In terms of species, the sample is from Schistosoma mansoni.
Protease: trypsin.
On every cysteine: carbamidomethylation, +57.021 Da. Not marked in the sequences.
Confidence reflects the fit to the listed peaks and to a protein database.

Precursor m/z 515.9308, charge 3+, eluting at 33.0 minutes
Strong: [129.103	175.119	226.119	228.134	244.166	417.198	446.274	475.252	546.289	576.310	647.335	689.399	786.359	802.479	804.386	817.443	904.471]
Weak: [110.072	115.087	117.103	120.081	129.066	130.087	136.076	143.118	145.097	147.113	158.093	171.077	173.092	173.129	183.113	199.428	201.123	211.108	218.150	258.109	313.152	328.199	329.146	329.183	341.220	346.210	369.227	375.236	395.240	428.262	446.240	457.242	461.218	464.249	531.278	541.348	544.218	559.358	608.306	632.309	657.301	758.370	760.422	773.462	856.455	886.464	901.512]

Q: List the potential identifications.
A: LSTDPQSGLTAEQAK
Reliability: 0.99

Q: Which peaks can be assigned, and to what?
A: {"y6+": 647.335, "y5+": 546.289, "y9+": 904.471, "y1-H2O+": 129.103, "y4+": 475.252, "y8+": 817.443, "b8+": 786.359, "b4+": 417.198, "b2+": 201.123, "a2+": 173.129, "y4-H2O+": 457.242, "y1+": 147.113, "y9-H2O+": 886.464, "y3-H2O+": 328.199, "y7+": 760.422, "b2-H2O+": 183.113, "y3-NH3+": 329.183, "y2+": 218.150, "y3+": 346.210, "PQS internal": 313.152, "y1-NH3+": 130.087, "AEQ internal": 329.146, "a8+": 758.370}

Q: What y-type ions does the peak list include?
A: y1, y2, y3, y4, y5, y6, y7, y8 and y9.

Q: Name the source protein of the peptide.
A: Sodium/potassium-transporting ATPase subunit alpha (A0A3Q0KLP2), residues 51 to 65 (shared; other genes: 1).

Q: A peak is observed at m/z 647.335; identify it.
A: m/z 647.335 = y6+; the last 6 residues (TAEQAK), charge 1+.

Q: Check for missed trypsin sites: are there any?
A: Missed sites: 0.